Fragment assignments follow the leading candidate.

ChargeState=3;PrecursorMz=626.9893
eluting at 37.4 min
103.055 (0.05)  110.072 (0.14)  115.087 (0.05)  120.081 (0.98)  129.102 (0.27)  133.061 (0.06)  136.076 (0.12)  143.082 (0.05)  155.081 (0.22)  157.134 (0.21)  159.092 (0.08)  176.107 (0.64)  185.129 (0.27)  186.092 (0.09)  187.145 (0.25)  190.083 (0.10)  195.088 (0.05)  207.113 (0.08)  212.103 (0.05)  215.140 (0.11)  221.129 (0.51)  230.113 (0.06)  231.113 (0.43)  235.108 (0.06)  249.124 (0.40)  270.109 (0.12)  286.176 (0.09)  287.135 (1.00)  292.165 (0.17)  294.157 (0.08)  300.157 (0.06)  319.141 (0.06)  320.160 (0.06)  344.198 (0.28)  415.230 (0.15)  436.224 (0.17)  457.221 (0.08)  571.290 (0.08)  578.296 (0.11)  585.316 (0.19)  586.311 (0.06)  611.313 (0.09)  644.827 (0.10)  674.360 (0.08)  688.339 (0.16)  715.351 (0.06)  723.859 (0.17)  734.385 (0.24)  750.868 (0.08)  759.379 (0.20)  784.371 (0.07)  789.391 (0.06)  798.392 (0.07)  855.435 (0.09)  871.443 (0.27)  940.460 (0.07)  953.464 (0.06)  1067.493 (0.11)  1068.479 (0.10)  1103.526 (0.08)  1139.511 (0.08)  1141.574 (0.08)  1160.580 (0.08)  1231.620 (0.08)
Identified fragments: 110.072: immonium H, 115.087: internal AA-CO, 120.081: immonium F, 133.061: y1, 136.076: immonium Y, 143.082: internal AA, 155.081: internal PG, 157.134: internal IA-CO, 185.129: internal IA, 187.145: internal TI-CO, 190.083: y2, 195.088: internal HG, 207.113: internal SF-CO, 212.103: internal AAS-H2O, 215.140: internal TI, 221.129: a2, 230.113: internal AAS, 231.113: b2-H2O, 235.108: internal SF, 249.124: b2, 270.109: y3-NH3, 286.176: internal TIA, 287.135: y3, 292.165: internal YK, 294.157: internal VHG, 319.141: internal FGN, 320.160: internal GVY, 344.198: b3-H2O, 415.230: y4, 436.224: y8++, 457.221: internal HGVY, 571.290: y11++, 578.296: y5, 644.827: y12++, 688.339: y13++, 715.351: y14-NH3++, 723.859: y14++, 734.385: y7, 750.868: y15-NH3++, 759.379: y15++, 871.443: y8, 1141.574: y11
Leading candidate: FTIAASFGNVHGVYKPGN
ID confidence: 99%
Competing matches: n/a
PTMs: none; Molecular formula: C87H127N23O24; Theoretical neutral mass: 1877.9424 Da; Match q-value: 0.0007; Neutral mass: 1877.946 Da; Cleavage: one end was not made by the enzyme; Order taken from the database: F1-T2, G8-V10, G12-V13

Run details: Peptides were produced with trypsin as the protease. The data come from Q Exactive.